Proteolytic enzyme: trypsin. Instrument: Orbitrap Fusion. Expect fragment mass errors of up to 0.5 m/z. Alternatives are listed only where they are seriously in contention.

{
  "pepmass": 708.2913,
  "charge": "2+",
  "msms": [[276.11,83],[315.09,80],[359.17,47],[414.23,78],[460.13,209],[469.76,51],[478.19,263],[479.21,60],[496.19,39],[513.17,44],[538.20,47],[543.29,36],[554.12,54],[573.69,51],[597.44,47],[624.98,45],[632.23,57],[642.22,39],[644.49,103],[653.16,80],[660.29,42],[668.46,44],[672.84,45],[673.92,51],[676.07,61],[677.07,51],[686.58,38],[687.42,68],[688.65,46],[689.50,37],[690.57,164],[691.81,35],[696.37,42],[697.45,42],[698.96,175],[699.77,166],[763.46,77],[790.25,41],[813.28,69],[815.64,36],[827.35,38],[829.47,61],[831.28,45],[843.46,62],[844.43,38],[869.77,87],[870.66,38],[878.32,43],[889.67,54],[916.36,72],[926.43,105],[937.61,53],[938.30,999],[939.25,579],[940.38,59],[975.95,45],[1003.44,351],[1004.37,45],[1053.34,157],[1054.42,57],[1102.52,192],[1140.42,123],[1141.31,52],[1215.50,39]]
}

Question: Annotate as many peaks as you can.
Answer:
276.11  b3 or y2
460.13  b5-H2O
469.76  y8(2+)
478.19  b5
479.21  b5 M+1
538.20  y4
632.23  b7
644.49  y11(2+)
653.16  y5
672.84  y12(2+)
698.96  parent-H2O(2+)
878.32  b9
938.30  y8
939.25  y8 M+1
1053.34  y9
1054.42  y9 M+1
1140.42  y10 or b11

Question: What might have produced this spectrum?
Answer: AGFSDPGMDMMTR [very strong]

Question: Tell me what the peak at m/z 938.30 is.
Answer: m/z 938.30 is due to y8, that is, the last 8 residues (PGMDMMTR), charge 1+.